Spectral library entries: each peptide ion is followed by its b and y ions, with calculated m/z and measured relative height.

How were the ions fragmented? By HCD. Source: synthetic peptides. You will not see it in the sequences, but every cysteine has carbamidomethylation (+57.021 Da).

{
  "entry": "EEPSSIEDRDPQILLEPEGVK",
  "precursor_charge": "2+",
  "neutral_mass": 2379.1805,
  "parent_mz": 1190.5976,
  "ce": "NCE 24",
  "Mz": [303.2027, 529.2980, 658.3406, 747.4197, 771.4247, 772.3359, 804.9332, 805.3889, 861.9308, 884.5088, 887.3629, 925.9965, 926.4521, 997.5928, 1043.4640, 1061.5549, 1068.0106, 1117.5448, 1126.0763, 1158.4910, 1222.7042, 1383.6023, 1493.8323, 1496.6864, 1609.7704, 1722.8545, 1851.8971],
  "intensity": [0.19, 1.00, 0.23, 0.07, 0.11, 0.03, 0.05, 0.04, 0.04, 0.14, 0.08, 0.05, 0.08, 0.03, 0.04, 0.52, 0.04, 0.15, 0.10, 0.76, 0.65, 0.04, 0.13, 0.13, 0.07, 0.12, 0.35],
  "label": ["y3", "y5", "y6", "y13^2", "y7", "b7", "y14^2", "b14^2", "b15^2", "y8", "b8", "y16^2", "b16^2", "y9", "b9", "y19^2", "b19^2", "b20^2", "y20^2", "b10", "y11", "b12", "y13", "b13", "b14", "b15", "b16"]
}

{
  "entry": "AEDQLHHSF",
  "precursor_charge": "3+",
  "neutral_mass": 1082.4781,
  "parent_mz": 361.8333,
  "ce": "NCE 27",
  "Mz": [166.0863, 201.0870, 253.1183, 384.6930, 390.1772, 442.2065, 506.7278, 527.2361, 640.3202],
  "intensity": [1.00, 0.20, 0.24, 0.11, 0.53, 0.68, 0.30, 0.48, 0.22],
  "label": ["y1", "b2", "y2", "y6^2", "y3", "y7^2", "y8^2", "y4", "y5"]
}

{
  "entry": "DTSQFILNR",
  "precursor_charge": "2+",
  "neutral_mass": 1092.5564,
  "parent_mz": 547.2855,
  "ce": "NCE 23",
  "Mz": [175.1190, 217.0819, 289.1619, 304.1139, 331.7029, 395.7321, 402.2459, 432.1725, 439.2481, 489.7720, 515.3300, 579.2409, 662.3984, 692.3250, 790.4570, 805.4091, 877.4890, 919.4520],
  "intensity": [0.06, 0.37, 0.26, 0.03, 0.01, 0.08, 0.61, 0.16, 0.32, 0.03, 0.60, 0.24, 1.00, 0.13, 0.25, 0.05, 0.47, 0.01],
  "label": ["y1", "b2", "y2", "b3", "y5^2", "y6^2", "y3", "b4", "y7^2", "y8^2", "y4", "b5", "y5", "b6", "y6", "b7", "y7", "b8"]
}

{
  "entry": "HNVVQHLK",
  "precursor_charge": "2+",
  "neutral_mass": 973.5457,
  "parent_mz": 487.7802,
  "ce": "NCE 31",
  "Mz": [147.1128, 252.1091, 260.1969, 358.1854, 397.2558, 578.3045, 624.3828, 715.3634, 723.4512, 837.4941],
  "intensity": [0.73, 0.31, 0.21, 1.00, 0.18, 0.71, 0.20, 0.56, 0.28, 0.78],
  "label": ["y1", "b2", "y2", "b6^2", "y3", "b5", "y5", "b6", "y6", "y7"]
}

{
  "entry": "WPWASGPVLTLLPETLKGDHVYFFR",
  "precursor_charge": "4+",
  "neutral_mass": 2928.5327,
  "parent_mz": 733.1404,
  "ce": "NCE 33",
  "Mz": [175.1190, 284.1393, 322.1874, 434.7269, 469.2558, 536.9438, 541.2558, 574.6385, 584.7985, 632.3191, 641.3406, 685.3093, 691.8644, 731.3875, 756.3857, 804.9121, 861.4541, 868.4464, 881.4304, 917.9962, 968.5200, 983.4734, 994.5145, 1040.4949, 1095.5621, 1168.5898, 1208.6462, 1281.6738, 1608.8169],
  "intensity": [0.03, 0.03, 0.02, 0.01, 0.03, 0.16, 0.01, 0.05, 0.05, 0.08, 0.02, 0.11, 0.11, 0.04, 0.06, 1.00, 0.17, 0.09, 0.18, 0.07, 0.08, 0.03, 0.08, 0.16, 0.07, 0.08, 0.05, 0.03, 0.02],
  "label": ["y1", "b2", "y2", "y6^2", "y3", "y13^3", "b4", "y14^3", "y9^2", "y4", "y10^2", "b6", "y11^2", "y5", "y12^2", "y13^2", "y14^2", "y6", "b8", "y15^2", "y16^2", "y7", "b9", "y8", "b10", "y9", "b11", "y10", "y13"]
}

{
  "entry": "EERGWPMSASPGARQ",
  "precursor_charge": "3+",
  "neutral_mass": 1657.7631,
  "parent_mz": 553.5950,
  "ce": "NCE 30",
  "Mz": [147.0764, 264.6481, 308.1641, 329.6508, 374.2146, 378.1772, 431.2361, 443.6974, 472.2150, 487.2134, 501.2453, 522.7320, 528.2889, 566.2480, 615.3209, 658.2944, 686.3580, 700.8463, 773.3900, 886.3876, 904.4305, 973.4196, 1044.4568, 1131.4888],
  "intensity": [0.34, 0.52, 0.12, 0.01, 0.02, 0.33, 0.17, 0.05, 0.01, 0.08, 0.03, 0.05, 1.00, 0.03, 0.34, 0.29, 0.17, 0.03, 0.35, 0.13, 0.04, 0.07, 0.06, 0.07],
  "label": ["y1", "y5^2", "y6^2", "b5^2", "y3", "b6^2", "y4", "b7^2", "b4", "b8^2", "y10^2", "b9^2", "y5", "b10^2", "y6", "b5", "y7", "y13^2", "y8", "b7", "y9", "b8", "b9", "b10"]
}

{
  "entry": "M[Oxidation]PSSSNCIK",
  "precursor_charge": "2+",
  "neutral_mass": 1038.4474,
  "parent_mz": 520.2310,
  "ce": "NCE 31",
  "Mz": [147.1128, 245.0954, 260.1969, 332.1275, 420.2275, 446.7133, 534.2704, 621.3025, 708.3345, 780.2651, 795.3665, 892.4193],
  "intensity": [0.49, 0.50, 0.20, 0.13, 0.22, 0.55, 0.19, 0.40, 0.63, 0.12, 1.00, 0.75],
  "label": ["y1", "b2", "y2", "b3", "y3", "y8^2", "y4", "y5", "y6", "b7", "y7", "y8"]
}

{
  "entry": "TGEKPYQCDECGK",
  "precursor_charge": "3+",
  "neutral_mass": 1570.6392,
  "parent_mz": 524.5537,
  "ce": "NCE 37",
  "Mz": [147.1128, 159.0764, 204.1343, 364.1649, 493.2075, 608.2344, 676.3301, 768.2651, 896.3237, 1156.4398],
  "intensity": [0.38, 0.62, 0.35, 0.85, 0.52, 0.51, 0.33, 0.95, 0.26, 1.00],
  "label": ["y1", "b2", "y2", "y3", "y4", "y5", "b6", "y6", "y7", "y9"]
}

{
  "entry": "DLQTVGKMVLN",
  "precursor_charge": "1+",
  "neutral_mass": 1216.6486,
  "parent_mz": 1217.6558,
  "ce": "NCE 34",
  "Mz": [133.0608, 229.1183, 246.1448, 345.2133, 357.1768, 458.2245, 476.2537, 557.2930, 604.3487, 614.3144, 661.3702, 742.4094, 760.4386, 861.4863, 873.4499, 972.5182, 1085.6023, 1102.6289],
  "intensity": [0.03, 0.20, 0.12, 0.02, 0.50, 0.89, 0.05, 0.25, 0.22, 0.18, 0.45, 0.09, 0.11, 0.10, 1.00, 0.50, 0.16, 0.02],
  "label": ["y1", "b2", "y2", "y3", "b3", "b4", "y4", "b5", "y5", "b6", "y6", "b7", "y7", "y8", "b8", "b9", "b10", "y10"]
}

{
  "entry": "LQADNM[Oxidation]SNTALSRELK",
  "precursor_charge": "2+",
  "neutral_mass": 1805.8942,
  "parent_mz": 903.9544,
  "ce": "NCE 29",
  "Mz": [147.1128, 242.1499, 260.1969, 313.1870, 389.2395, 428.2140, 542.2569, 545.3406, 632.3726, 689.2923, 690.3510, 745.4567, 747.8645, 774.3596, 783.3831, 816.4938, 830.9016, 847.4124, 890.3672, 917.5414, 991.4149, 1031.5844, 1062.4520, 1118.6165, 1265.6519, 1379.6947, 1418.6693, 1494.7217, 1547.7118, 1565.7588],
  "intensity": [0.16, 1.00, 0.26, 0.25, 0.07, 0.18, 0.07, 0.15, 0.51, 0.05, 0.57, 0.34, 0.27, 0.26, 0.84, 0.38, 0.12, 0.27, 0.04, 0.30, 0.02, 0.26, 0.03, 0.56, 0.17, 0.23, 0.04, 0.17, 0.14, 0.45],
  "label": ["y1", "b2", "y2", "b3", "y3", "b4", "b5", "y4", "y5", "b6", "y12^2", "y6", "y13^2", "b14^2", "y14^2", "y7", "b15^2", "y15^2", "b8", "y8", "b9", "y9", "b10", "y10", "y11", "y12", "b13", "y13", "b14", "y14"]
}